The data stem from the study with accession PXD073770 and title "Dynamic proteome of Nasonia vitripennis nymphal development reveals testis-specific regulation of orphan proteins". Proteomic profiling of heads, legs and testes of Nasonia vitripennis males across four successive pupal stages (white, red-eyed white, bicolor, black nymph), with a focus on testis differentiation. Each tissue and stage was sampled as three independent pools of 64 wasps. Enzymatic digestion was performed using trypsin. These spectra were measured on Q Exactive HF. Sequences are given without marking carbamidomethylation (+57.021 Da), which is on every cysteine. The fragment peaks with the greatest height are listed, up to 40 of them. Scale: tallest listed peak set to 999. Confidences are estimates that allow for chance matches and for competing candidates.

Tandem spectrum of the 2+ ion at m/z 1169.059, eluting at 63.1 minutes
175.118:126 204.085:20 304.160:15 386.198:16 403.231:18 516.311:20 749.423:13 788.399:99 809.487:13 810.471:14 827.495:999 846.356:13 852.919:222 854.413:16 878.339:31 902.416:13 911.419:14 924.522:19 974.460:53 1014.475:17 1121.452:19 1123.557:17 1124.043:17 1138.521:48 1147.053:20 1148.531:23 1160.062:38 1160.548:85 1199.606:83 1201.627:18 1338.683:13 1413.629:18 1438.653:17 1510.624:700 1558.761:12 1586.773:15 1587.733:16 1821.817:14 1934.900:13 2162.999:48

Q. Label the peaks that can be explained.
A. 175.12 [y1+]; 304.16 [y2+]; 403.23 [y3+]; 516.31 [y4+]; 827.50 [y7+]; 1199.61 [y10+]; 788.40 [y13++]; 852.92 [y14++]; 974.46 [y16++]; 1138.52 [b9+]; 1510.62 [b12+]; 1821.82 [b15+]; 911.42 [b15++]; 1934.90 [b16+]; 2163.00 [b18+]; 386.20 [y3-NH3+]; 809.49 [y7-H2O+]; 810.47 [y7-NH3+]; 924.52 [y8-H2O+]; 1338.68 [y11-NH3+]; 1558.76 [y13-NH3+]; 846.36 [b14-NH3++]; 902.42 [b15-H2O++]; 1160.06 [p-H2O++]; 1160.55 [p-NH3++]

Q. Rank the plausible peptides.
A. FLEQDEGYRPCDPTIIVER (0.99)

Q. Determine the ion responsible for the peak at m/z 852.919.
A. m/z 852.919 is labelled y14++, which refers to the last 14 residues (EGYRPCDPTIIVER), charge 2+.